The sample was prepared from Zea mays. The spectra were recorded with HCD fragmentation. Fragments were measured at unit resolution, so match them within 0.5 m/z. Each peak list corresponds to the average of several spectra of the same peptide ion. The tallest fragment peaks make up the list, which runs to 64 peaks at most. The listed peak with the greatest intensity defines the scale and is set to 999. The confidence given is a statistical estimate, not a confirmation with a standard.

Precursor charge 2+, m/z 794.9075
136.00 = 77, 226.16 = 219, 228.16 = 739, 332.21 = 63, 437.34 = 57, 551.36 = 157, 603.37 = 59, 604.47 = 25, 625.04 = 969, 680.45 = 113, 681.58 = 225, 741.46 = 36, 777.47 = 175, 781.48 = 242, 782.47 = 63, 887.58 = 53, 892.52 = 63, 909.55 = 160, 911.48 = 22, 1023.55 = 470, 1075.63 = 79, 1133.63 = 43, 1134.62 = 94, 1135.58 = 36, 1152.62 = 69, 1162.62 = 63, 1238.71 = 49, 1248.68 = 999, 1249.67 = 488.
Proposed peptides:
* LNLPQNQTENVYR: 0.99
Elemental formula: C68H109N21O23
Share of listed intensity explained: 84%
Residues whose order the peaks leave open: L1-N2, P4-Q5, N6-Q7, T8-E9, V11-R13
Fragment ions: 1248.68 = y10; 625.04 = y10²⁺; 228.16 = b2; 1249.67 = y10 isotope; 1023.55 = y8; 781.48 = y6; 681.58 = y11²⁺; 909.55 = y7 or b8; 551.36 = y4; 680.45 = y5 or b6; 1134.62 = b10-H2O or y9-NH3; 136.00 = immonium Y; 1152.62 = b10; 782.47 = y6 isotope; 437.34 = y3; 1133.63 = y9-H2O